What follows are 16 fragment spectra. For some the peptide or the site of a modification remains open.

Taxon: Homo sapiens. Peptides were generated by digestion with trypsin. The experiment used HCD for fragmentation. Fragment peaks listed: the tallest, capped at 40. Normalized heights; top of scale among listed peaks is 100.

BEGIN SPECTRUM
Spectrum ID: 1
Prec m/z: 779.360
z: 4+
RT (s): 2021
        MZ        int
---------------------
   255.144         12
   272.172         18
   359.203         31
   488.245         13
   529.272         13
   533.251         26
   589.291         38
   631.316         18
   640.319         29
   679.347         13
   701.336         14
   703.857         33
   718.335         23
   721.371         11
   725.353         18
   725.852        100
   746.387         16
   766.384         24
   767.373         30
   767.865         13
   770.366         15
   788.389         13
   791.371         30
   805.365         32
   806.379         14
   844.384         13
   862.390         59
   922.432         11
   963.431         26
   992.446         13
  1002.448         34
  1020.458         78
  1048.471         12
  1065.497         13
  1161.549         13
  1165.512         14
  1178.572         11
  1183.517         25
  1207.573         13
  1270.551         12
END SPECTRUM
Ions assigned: {"y2 +PR": 272.172, "y3 +S": 359.203, "y4 +E": 488.245, "y5 +T": 589.291, "y6 +E": 718.335, "y7 +S": 805.365, "y8 +G": 862.390, "y9 +T": 963.431, "y10 +G": 1020.458, "y11 +Y": 1183.517, "y12 +S": 1270.551, "y2-17": 255.144, "y8-18": 844.384, "y10-18": 1002.448, "y11-18": 1165.512, "b14-18^2+": 791.371}
Match: (carb)-M(ox)ELERPGGNEITRGGSTSYGTGSETESPR - 90%
PTMs: carbamylation on the N-terminus and oxidation on M1
Calculated mass: 3113.3956 Da
Intensity explained: 49%
From protein: Fibrinogen alpha chain (FGA, P02671)
Organism: Homo sapiens

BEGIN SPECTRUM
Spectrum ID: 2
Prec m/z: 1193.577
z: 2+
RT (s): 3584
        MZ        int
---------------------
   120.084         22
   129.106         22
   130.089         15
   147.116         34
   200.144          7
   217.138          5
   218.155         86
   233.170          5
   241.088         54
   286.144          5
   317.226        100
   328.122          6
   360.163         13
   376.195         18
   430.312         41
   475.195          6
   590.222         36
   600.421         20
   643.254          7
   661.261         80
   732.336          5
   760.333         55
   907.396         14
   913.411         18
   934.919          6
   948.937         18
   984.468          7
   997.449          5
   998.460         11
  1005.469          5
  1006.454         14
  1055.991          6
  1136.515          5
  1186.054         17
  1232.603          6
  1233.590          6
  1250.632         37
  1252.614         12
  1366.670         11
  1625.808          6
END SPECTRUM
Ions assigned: {"y19-17^2+": 1055.991, "b8-18": 907.396, "imm F": 120.084}
Match: (ac)-ESSFDAVFLDPFDNC(cam)GLIVAK - 60%; alternatively C(cam)IKNEDGNATRFC(cam)SISINTGK via the M+1 peak - 15%

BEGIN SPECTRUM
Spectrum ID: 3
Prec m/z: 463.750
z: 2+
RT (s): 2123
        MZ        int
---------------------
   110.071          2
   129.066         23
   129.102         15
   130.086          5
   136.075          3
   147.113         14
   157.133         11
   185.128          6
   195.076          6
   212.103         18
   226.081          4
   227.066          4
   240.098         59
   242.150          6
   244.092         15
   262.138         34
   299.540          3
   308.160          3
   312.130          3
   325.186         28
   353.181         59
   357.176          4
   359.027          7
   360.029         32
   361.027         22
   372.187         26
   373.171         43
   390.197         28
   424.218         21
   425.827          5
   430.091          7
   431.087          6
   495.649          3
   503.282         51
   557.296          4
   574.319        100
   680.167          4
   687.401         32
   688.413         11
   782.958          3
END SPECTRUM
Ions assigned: {"y1 +K": 147.113, "y2 +D": 262.138, "y3 +Q": 390.197, "y4 +L": 503.282, "y5 +A": 574.319, "y6 +I": 687.401, "b2 +(pyro)-QQ": 240.098, "b3 +I": 353.181, "b4 +A": 424.218, "y1-18": 129.102, "y1-17": 130.086, "y3-18": 372.187, "y3-17": 373.171, "y5-17": 557.296, "a2": 212.103, "a3": 325.186, "internal-IA-28": 157.133, "internal-IA": 185.128, "internal-QI": 242.150, "internal-QD": 244.092, "internal-LQD": 357.176}
Match: (pyro)-QQIALQDK - 99%
PTMs: cyclisation to pyroglutamate on the N-terminus
Calculated mass: 925.4869 Da
Intensity explained: 79%
From protein: UV radiation resistance-associated gene protein (UVRAG, Q9P2Y5)
Organism: Homo sapiens

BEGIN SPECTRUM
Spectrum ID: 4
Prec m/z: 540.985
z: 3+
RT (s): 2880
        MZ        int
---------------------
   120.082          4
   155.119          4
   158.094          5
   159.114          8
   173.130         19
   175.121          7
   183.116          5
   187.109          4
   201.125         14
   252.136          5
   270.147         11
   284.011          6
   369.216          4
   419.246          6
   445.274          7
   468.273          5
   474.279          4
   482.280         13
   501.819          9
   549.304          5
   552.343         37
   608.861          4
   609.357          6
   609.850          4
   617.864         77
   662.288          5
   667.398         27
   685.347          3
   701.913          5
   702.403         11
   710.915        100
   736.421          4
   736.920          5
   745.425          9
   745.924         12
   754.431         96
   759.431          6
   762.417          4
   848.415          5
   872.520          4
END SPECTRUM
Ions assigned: {"y1 +R": 175.121, "y3 +PF": 419.246, "y7^2+": 445.274, "y8^2+ +I": 501.819, "y9^2+ +T": 552.343, "y10^2+ +M": 617.864, "y11^2+ +V": 667.398, "y12^2+ +S": 710.915, "y12^3+": 474.279, "y13^2+ +S": 754.431, "b2 +LS": 201.125, "y1-17": 158.094, "y7-17": 872.520, "y10-18^2+": 608.861, "y10-17^2+": 609.357, "y12-18^2+": 701.913, "y12-17^2+": 702.403, "y13-18^2+": 745.425, "y13-17^2+": 745.924, "b2-18": 183.116, "b3-18": 270.147, "b4-18": 369.216, "a2": 173.130, "internal-SV-28": 159.114, "internal-SV": 187.109, "imm F": 120.082}
Match: LSSVMTIVKSRPFR - 99%
PTMs: none
Calculated mass: 1619.9181 Da
Intensity explained: 87%
From protein: rRNA methyltransferase 3, mitochondrial (MRM3, Q9HC36)
Organism: Homo sapiens

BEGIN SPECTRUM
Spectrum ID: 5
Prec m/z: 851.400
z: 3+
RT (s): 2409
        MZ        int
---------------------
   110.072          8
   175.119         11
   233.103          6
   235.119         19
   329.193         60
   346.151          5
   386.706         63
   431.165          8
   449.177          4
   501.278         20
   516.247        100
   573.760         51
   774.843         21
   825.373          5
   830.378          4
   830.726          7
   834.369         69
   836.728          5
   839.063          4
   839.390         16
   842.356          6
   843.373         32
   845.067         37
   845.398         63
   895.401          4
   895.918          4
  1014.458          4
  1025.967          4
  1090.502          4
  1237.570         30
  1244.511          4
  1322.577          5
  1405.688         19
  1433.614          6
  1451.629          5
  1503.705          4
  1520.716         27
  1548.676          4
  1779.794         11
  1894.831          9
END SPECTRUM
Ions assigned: {"y1 +R": 175.119, "y5": 501.278, "y6^2+ +R": 329.193, "y7^2+ +D": 386.706, "y10^2+ +GSD": 516.247, "y11^2+ +D": 573.760, "y15": 1548.676, "y15^2+": 774.843, "b13": 1405.688, "b14 +D": 1520.716, "b17 +GSD": 1779.794, "b18 +D": 1894.831, "b19^2+ +R": 1025.967, "y10-17": 1014.458, "y12-17": 1244.511, "p-18^3+": 845.067, "p-17^3+": 845.398}
Match: QSGSFRVLQGMVDDGSDDRPAGTR via the M+1 peak - 90%
PTMs: none
Calculated mass: 2550.1881 Da
Intensity explained: 66%
From protein: PDZ and LIM domain protein 3 (PDLIM3, Q53GG5)
Organism: Homo sapiens

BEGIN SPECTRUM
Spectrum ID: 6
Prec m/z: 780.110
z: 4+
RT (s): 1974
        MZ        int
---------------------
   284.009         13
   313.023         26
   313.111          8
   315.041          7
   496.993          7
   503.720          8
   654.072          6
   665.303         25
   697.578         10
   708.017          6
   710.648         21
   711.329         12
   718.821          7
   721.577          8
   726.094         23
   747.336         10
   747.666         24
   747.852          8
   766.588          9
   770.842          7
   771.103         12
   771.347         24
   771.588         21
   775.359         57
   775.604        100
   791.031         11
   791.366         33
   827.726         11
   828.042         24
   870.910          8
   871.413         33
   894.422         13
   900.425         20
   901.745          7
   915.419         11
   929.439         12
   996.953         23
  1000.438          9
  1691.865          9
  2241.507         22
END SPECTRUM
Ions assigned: {"y15^2+": 870.910, "y17^2+ +HD": 996.953, "y18^3+ +H": 710.648, "y20^3+ +LQ": 791.031, "y22^3+ +LQ": 871.413, "y23^3+ +S": 900.425, "y24^3+ +S": 929.439, "b3-18": 313.111, "p-18^4+": 775.359, "p-17^4+": 775.604, "y20^3+ iso1": 791.366}
Match: ESNSSLQLQHHDTTHEAATYGSMRPYR via the M+1 peak - 90%
PTMs: none
Calculated mass: 3115.4166 Da
Intensity explained: 46%
From protein: BTB/POZ domain-containing protein KCTD3 (KCTD3, Q9Y597)
Organism: Homo sapiens

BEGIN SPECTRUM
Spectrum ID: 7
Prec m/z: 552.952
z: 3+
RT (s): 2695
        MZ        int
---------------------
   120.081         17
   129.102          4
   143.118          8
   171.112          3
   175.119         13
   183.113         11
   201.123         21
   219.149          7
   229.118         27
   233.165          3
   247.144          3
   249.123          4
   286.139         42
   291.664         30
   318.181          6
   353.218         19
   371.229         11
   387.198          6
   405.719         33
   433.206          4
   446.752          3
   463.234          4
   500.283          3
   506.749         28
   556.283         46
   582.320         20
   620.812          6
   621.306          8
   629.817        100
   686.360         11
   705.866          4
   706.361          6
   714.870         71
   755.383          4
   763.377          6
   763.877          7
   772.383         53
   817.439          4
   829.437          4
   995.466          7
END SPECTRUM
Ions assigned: {"y1 +R": 175.119, "y5": 582.320, "y5^2+": 291.664, "y7^2+ +LN(deam)": 405.719, "y8^2+ +D": 463.234, "y9^2+ +S": 506.749, "y10^2+ +V": 556.283, "y11^2+ +F": 629.817, "y12^2+ +L": 686.360, "y13^2+ +G": 714.870, "y14^2+ +D": 772.383, "b2 +LD": 229.118, "b3 +G": 286.139, "y9-17": 995.466, "y11-18^2+": 620.812, "y11-17^2+": 621.306, "y13-18^2+": 705.866, "y13-17^2+": 706.361, "y14-18^2+": 763.377, "y14-17^2+": 763.877, "a2": 201.123, "internal-GL-28": 143.118, "internal-GL": 171.112, "internal-FV-28": 219.149, "internal-FV": 247.144, "internal-GLF": 318.181, "internal-DGLF": 433.206, "imm F": 120.081}
Match: LDGLFVSDLN(deam)GGHRR - 99%
PTMs: deamidation on N10
Calculated mass: 1655.8380 Da
Intensity explained: 89%
From protein: Low-density lipoprotein receptor-related protein 2 (LRP2, P98164)
Organism: Homo sapiens

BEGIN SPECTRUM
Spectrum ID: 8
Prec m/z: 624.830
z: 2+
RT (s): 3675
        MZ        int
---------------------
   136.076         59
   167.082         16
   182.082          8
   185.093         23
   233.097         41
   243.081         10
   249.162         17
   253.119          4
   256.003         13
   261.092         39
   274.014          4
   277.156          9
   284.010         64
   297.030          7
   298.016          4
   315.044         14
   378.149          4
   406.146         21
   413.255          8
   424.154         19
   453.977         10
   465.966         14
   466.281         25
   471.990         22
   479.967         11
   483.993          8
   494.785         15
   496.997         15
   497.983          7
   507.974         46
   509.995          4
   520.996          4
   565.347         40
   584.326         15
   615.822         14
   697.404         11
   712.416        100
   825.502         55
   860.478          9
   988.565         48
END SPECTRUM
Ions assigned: {"y3 +YRK": 466.281, "y4 +V": 565.347, "y5 +F": 712.416, "y6 +L": 825.502, "y6^2+": 413.255, "y7 +Y": 988.565, "y7^2+": 494.785, "b2 +EM": 261.092, "b3 +Y": 424.154, "b2-18": 243.081, "b3-18": 406.146, "a2": 233.097, "p-18^2+": 615.822, "internal-YL-28": 249.162, "internal-YL": 277.156, "imm Y": 136.076}
Match: EMYLFVYRK - 99%
PTMs: none
Calculated mass: 1247.6373 Da
Intensity explained: 61%
From protein: Deoxyribonuclease-1-like 2 (DNASE1L2, Q92874)
Organism: Homo sapiens

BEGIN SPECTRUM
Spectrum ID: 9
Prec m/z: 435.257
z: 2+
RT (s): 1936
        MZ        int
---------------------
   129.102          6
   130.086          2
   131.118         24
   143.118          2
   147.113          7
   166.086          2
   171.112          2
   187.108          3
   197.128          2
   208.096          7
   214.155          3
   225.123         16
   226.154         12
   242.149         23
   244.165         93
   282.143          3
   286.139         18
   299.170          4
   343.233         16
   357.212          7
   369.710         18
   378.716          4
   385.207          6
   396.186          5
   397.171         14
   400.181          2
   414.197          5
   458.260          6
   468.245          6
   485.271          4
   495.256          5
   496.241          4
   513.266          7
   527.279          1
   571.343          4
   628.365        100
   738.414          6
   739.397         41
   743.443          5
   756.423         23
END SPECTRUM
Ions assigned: {"y1 +K": 147.113, "y2 +P": 244.165, "y3 +V": 343.233, "y4 +D": 458.260, "y5 +L": 571.343, "y6 +G": 628.365, "y7 +Q": 756.423, "y7^2+": 378.716, "b2 +IQ": 242.149, "b3 +G": 299.170, "b5 +LD": 527.279, "y1-18": 129.102, "y1-17": 130.086, "y2-18": 226.154, "y7-18": 738.414, "y7-17": 739.397, "y7-18^2+": 369.710, "b2-17": 225.123, "b3-17": 282.143, "a2": 214.155, "internal-GL-28": 143.118, "internal-GL": 171.112, "internal-VP": 197.128, "internal-GLD": 286.139, "internal-GLDV": 385.207, "internal-QGLD": 414.197}
Match: IQGLDVPK - 99%
PTMs: none
Calculated mass: 868.5018 Da
Intensity explained: 82%
From protein: Oncostatin-M (OSM, P13725)
Organism: Homo sapiens

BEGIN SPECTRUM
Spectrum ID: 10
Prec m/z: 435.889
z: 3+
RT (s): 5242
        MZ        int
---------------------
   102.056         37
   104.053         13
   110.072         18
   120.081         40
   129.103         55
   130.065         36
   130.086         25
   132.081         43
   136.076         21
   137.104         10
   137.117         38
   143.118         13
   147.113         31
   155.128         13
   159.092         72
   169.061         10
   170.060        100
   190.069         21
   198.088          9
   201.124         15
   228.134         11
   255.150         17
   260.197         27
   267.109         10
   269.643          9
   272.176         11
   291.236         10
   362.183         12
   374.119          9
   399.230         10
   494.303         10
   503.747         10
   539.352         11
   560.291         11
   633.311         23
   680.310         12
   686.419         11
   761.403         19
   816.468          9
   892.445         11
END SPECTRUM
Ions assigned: {"y1 +K": 147.113, "y2 +L": 260.197, "y5 +DEE": 633.311, "y6 +K": 761.403, "y7 +M": 892.445, "y8^2+ +N": 503.747, "y9^2+ +L": 560.291, "y1-18": 129.103, "y1-17": 130.086, "a2": 272.176, "internal-DEE": 374.119, "imm E": 102.056, "imm M": 104.053, "imm W": 159.092}
Match: WLNMKDEELK - 99%
PTMs: none
Calculated mass: 1304.6435 Da
Intensity explained: 41%
From protein: Utrophin (UTRN, P46939)
Organism: Homo sapiens

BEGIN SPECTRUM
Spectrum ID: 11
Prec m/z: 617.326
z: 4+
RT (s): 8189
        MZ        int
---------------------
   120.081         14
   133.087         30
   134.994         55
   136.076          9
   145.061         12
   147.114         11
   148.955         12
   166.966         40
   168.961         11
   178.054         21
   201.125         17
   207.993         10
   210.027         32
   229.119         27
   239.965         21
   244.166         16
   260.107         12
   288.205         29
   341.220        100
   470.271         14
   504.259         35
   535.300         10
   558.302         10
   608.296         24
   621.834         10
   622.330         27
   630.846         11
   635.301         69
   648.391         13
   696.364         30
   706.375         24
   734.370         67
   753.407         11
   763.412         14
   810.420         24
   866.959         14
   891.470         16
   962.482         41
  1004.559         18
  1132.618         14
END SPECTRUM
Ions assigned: {"y1 +K": 147.114, "y2 +P": 244.166, "y3 +P": 341.220, "y5 +GH": 535.300, "y6 +L": 648.391, "y7 +D": 763.412, "y8 +Q": 891.470, "y9 +L": 1004.559, "y10 +Q": 1132.618, "y11^2+ +Q": 630.846, "y12^2+ +M": 696.364, "y14^2+ +DL": 810.420, "y15^2+ +L": 866.959, "b4": 504.259, "b5 +M": 635.301, "b6 +V": 734.370, "b8 +LD": 962.482, "y10-17^2+": 558.302, "y11-18^2+": 621.834, "y11-17^2+": 622.330, "a6": 706.375, "internal-LD-28": 201.125, "internal-LD": 229.119, "internal-MQ": 260.107, "imm F": 120.081}
Match: ARFEMVLDLMQQLQDLGHPPK - 99%
PTMs: none
Calculated mass: 2465.2559 Da
Intensity explained: 66%
From protein: Peroxisomal biogenesis factor 19 (PEX19, P40855)
Organism: Homo sapiens

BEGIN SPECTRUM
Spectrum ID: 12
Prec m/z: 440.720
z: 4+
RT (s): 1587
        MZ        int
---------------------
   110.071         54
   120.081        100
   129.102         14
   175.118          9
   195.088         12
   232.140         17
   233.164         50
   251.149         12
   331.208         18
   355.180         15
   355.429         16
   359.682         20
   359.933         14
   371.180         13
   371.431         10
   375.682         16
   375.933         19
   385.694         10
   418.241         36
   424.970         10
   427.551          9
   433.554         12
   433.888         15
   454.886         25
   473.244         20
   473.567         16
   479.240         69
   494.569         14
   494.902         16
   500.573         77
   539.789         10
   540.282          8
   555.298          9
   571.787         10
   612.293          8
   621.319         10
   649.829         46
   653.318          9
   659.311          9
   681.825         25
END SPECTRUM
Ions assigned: {"y1 +R": 175.118, "y2 +G": 232.140, "y3 +V": 331.208, "y4 +S": 418.241, "y5 +H": 555.298, "y9^2+": 571.787, "y10^2+ +Y": 653.318, "y11^2+ +G": 681.825, "y11^3+": 454.886, "y12^3+ +H": 500.573, "y12^4+": 375.682, "y9-64^2+": 539.789, "y10-64^2+": 621.319, "y11-64^2+": 649.829, "a2": 233.164, "internal-HG": 195.088, "internal-LH": 251.149, "imm H": 110.071, "imm F": 120.081, "y12^4+ iso1": 375.933}
Match: FLHGYHRFM(ox)HSVGR - 99%
PTMs: oxidation on M9
Calculated mass: 1758.8525 Da
Intensity explained: 64%
From protein: Oncostatin-M (OSM, P13725)
Organism: Homo sapiens

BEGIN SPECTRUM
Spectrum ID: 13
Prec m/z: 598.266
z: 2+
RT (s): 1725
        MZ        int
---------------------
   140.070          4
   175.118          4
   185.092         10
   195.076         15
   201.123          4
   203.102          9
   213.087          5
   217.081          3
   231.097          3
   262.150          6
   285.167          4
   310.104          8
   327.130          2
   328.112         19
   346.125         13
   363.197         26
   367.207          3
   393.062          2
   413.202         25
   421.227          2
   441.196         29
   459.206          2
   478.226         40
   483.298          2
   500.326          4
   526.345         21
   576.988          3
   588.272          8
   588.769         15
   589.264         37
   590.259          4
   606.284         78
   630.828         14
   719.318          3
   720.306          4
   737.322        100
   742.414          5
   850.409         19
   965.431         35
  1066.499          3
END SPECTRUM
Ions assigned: {"y1 +R": 175.118, "y2 +S": 262.150, "y3 +T": 363.197, "y4 +D": 478.226, "y5 +Q": 606.284, "y6 +M": 737.322, "y7 +L": 850.409, "y8 +D": 965.431, "b2 +Q(deam)T": 231.097, "b3 +D": 346.125, "b4 +L": 459.206, "y5-18": 588.272, "y6-18": 719.318, "y6-17": 720.306, "b2-18": 213.087, "b3-18": 328.112, "b4-18": 441.196, "a2": 203.102, "p-18^2+": 589.264, "internal-TD": 217.081}
Match: Q(deam)TDLMQDTSR - 99%
PTMs: deamidation on Q1
Calculated mass: 1194.5187 Da
Intensity explained: 74%
From protein: Oncostatin-M (OSM, P13725)
Organism: Homo sapiens

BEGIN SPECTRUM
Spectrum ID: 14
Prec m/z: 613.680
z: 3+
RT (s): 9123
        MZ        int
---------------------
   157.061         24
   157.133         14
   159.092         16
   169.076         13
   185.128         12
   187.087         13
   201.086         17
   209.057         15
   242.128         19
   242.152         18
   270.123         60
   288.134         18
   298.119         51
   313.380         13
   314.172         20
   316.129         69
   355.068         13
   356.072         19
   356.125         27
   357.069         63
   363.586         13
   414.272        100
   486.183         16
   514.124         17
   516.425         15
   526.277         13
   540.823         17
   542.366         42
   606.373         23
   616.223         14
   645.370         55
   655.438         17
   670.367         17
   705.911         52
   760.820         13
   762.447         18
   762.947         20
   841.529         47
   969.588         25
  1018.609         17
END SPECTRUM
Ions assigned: {"y4": 414.272, "y5 +K": 542.366, "y7 +WL": 841.529, "y8 +Q": 969.588, "y12^2+": 705.911, "y13^2+ +L": 762.447, "b2 +(ac)-SW": 316.129, "b2-18": 298.119, "a2": 288.134, "internal-LA-28": 157.133, "internal-LA": 185.128, "internal-AE": 201.086, "internal-LQ": 242.152, "internal-LAE": 314.172, "imm W": 159.092, "y13^2+ iso1": 762.947}
Match: (ac)-SWLAELQQWLKPGLK - 99%
PTMs: acetylation on the N-terminus
Calculated mass: 1838.0091 Da
Intensity explained: 51%
From protein: Monocyte differentiation antigen CD14 (CD14, P08571)
Organism: Homo sapiens

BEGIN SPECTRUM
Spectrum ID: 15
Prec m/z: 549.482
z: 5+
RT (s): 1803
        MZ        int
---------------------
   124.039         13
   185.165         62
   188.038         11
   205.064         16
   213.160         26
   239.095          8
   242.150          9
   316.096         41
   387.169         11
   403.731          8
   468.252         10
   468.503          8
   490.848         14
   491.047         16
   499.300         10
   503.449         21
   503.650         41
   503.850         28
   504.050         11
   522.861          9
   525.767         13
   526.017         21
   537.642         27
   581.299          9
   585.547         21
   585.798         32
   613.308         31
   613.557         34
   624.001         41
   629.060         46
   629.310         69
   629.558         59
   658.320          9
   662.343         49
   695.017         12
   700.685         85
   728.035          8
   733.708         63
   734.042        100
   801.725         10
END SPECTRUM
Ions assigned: {"y14^3+": 499.300, "y15^3+ +D": 537.642, "y18^3+ +GSD": 624.001, "y19^3+ +D": 662.343, "y20^3+ +D": 700.685, "y21^3+ +V": 733.708, "y23^3+ +GM(ox)": 801.725, "b2 +VL": 213.160, "a2": 185.165, "y21^3+ iso1": 734.042}
Match: VLQGM(ox)VDDGSDDRPAGTRSVRAPVTK - 90%
PTMs: oxidation on M5
Calculated mass: 2742.3719 Da
Intensity explained: 43%
From protein: PDZ and LIM domain protein 3 (PDLIM3, Q53GG5)
Organism: Homo sapiens

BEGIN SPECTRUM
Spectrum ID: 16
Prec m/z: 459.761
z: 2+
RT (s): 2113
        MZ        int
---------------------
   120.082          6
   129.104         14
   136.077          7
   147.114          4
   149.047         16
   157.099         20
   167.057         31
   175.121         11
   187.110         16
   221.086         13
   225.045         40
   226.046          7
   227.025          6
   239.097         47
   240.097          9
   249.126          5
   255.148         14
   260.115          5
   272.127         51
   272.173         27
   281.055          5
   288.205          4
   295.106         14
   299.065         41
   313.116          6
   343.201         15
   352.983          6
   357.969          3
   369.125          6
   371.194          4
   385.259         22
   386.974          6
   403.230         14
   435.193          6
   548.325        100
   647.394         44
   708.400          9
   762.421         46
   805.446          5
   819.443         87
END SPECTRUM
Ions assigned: {"y1 +R": 175.121, "y2 +P": 272.173, "y3 +I": 385.259, "y4 +Y": 548.325, "y5 +V": 647.394, "y6 +D": 762.421, "y7 +G": 819.443, "b2 +VG": 157.099, "b3 +D": 272.127, "b4 +V": 371.194, "y2-17": 255.148, "a2": 129.104, "a4": 343.201, "internal-GDVY": 435.193, "imm Y": 136.077}
Match: VGDVYIPR - 90%
PTMs: none
Calculated mass: 917.4971 Da
Intensity explained: 59%